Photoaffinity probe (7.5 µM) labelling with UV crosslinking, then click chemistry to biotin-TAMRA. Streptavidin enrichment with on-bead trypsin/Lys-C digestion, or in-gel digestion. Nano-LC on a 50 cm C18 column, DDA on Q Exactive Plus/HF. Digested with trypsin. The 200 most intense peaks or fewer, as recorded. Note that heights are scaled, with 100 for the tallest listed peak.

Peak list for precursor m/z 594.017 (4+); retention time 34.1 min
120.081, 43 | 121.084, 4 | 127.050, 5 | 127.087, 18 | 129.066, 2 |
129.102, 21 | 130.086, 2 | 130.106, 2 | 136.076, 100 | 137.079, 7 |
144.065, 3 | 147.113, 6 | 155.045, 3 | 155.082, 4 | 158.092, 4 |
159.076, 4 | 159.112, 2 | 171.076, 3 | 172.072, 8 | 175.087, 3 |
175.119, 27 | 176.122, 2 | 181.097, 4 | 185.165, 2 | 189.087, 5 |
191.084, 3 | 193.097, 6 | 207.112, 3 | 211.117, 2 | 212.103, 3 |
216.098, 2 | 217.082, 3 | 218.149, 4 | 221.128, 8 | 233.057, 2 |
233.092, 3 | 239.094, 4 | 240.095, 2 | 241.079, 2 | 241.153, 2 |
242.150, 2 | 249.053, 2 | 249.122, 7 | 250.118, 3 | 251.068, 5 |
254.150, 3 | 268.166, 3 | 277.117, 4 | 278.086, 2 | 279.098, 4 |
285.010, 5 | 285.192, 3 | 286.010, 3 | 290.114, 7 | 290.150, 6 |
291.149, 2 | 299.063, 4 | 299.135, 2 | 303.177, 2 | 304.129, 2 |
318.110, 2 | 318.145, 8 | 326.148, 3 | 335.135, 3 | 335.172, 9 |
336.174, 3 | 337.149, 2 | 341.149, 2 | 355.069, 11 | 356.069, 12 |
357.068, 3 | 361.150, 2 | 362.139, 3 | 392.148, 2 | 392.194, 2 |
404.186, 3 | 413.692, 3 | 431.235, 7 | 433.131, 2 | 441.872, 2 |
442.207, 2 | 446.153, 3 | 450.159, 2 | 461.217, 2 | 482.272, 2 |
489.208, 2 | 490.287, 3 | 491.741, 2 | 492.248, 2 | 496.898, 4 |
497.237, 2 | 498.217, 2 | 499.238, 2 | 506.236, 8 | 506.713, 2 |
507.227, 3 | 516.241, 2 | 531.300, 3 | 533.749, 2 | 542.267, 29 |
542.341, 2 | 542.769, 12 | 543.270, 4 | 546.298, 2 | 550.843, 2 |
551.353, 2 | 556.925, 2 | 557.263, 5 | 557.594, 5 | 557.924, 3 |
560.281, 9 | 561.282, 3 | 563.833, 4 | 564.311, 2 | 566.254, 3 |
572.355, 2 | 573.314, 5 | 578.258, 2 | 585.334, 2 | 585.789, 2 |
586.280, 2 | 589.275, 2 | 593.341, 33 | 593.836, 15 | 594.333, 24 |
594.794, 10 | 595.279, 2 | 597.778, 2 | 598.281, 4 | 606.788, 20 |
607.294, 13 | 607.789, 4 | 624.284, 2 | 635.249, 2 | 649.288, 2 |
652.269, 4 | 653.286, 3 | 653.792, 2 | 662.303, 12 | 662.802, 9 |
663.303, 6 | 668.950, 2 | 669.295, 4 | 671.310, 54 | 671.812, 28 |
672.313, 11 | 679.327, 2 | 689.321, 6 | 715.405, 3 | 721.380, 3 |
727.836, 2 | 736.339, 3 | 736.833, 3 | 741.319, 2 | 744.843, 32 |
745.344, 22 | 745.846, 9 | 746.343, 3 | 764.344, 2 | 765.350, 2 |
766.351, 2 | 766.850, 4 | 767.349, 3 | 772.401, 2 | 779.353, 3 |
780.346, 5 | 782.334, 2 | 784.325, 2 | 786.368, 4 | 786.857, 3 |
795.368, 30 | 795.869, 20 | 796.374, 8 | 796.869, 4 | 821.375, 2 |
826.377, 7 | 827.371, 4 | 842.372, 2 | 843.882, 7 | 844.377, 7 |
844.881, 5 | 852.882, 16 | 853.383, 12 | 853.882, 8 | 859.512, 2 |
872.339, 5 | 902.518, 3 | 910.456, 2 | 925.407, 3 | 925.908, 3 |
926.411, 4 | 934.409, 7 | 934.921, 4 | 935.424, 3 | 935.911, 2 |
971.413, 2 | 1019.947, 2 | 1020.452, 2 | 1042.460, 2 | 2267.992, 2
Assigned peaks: 120.081 is imm F, 121.084 is imm F isotope, 136.076 is imm Y, 137.079 is imm Y isotope, 158.092 is y1-NH3, 172.072 is int. GN, 175.119 is y1, 176.122 is y1 isotope, 189.087 is int. DT-CO, 217.082 is int. DT, 221.128 is int. TF-CO, 249.122 is int. TF, 277.117 is int. FE, 279.098 is int. YD, 303.177 is y2, 318.145 is b2-NH3, 326.148 is b5-H2O(2+), 335.135 is int. GNY, 335.172 is b2, 336.174 is b2 isotope, 392.194 is b3, 413.692 is y6(2+), 431.235 is y3, 450.159 is int. GNYD, 489.208 is b4-NH3, 491.741 is y7(2+), 492.248 is y7(2+) isotope, 496.898 is y11(3+), 497.237 is y11(3+) isotope, 506.236 is b4, 516.241 is int. EETR, 533.749 is y8-NH3(2+), 542.267 is y8(2+), 542.769 is y8(2+) isotope, 543.270 is y8(2+) 2nd isotope, 560.281 is y4, 561.282 is y4 isotope, 597.778 is y9-H2O(2+), 598.281 is y9-NH3(2+), 606.788 is y9(2+), 607.294 is y9(2+) isotope, 607.789 is y9(2+) 2nd isotope, 652.269 is b5-NH3, 662.303 is y10-H2O(2+), 662.802 is y10-H2O(2+) isotope, 663.303 is y10-H2O(2+) 2nd isotope, 669.295 is b5, 671.310 is y10(2+), 671.812 is y10(2+) isotope, 672.313 is y10(2+) 2nd isotope, 689.321 is y5, 744.843 is y11(2+), 745.344 is y11(2+) isotope, 745.846 is y11(2+) 2nd isotope, 746.343 is y11(2+) 3rd isotope, 784.325 is b6, 786.368 is y12-H2O(2+), 786.857 is y12-NH3(2+), 795.368 is y12(2+), 795.869 is y12(2+) isotope, 796.374 is y12(2+) 2nd isotope, 796.869 is y12(2+) 3rd isotope, 826.377 is y6, 843.882 is y13-H2O(2+), 844.377 is y13-H2O(2+) isotope, 844.881 is y13-H2O(2+) 2nd isotope, 852.882 is y13(2+), 853.383 is y13(2+) isotope, 853.882 is y13(2+) 2nd isotope, 925.407 is y14-H2O(2+), 925.908 is y14-H2O(2+) isotope, 926.411 is y14-H2O(2+) 2nd isotope, 934.409 is y14(2+), 1019.947 is y16(2+), 1020.452 is y16(2+) isotope
Match: YK[Carbamyl]GNYDTFEETRHEEQQR [85%]; or something unlisted [15%]
Mods: carbamylation on K2 | Formula: C100H145N31O37 | Theoretical neutral mass: 2372.0418 Da | Share of listed intensity explained: 61% | Source protein: p-glycoprotein (PTSG_05084, F2UAH3)